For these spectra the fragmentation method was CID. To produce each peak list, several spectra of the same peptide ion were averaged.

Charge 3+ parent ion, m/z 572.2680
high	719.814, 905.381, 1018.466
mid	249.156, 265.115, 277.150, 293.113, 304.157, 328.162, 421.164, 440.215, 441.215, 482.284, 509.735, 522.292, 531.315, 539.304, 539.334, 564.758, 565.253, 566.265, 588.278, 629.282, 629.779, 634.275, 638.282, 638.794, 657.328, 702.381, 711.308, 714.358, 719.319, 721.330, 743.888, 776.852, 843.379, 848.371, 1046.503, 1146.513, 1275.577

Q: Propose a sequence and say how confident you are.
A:
1. YLYEQLGEMFHER, very high, 99%

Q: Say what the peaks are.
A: 905.381: y7, 719.814: y11++, 1018.466: y8, 588.278: y4, 421.164: int YEQ, 565.253: y9-NH3++, 719.319: y5, 265.115: int YE-CO, 848.371: y6, 629.779: y10-NH3++, 509.735: y8++, 564.758: y9-H2O++, 1146.513: y9, 711.308: y11-NH3++, 441.215: y3, 249.156: a2, 1275.577: y10, 277.150: b2, 293.113: int YE, 638.282: y10++, 629.282: y10-H2O++, 304.157: y2, 566.265: prec-H2O+++, 440.215: b3, 638.794: y10++ 13C

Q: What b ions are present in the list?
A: b2 and b3.

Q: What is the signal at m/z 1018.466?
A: At m/z 1018.466: y8, corresponding to the last 8 residues (LGEMFHER), charge 1+.

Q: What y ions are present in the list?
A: y2, y3, y4, y5, y6, y7, y8, y9, y10 and y11.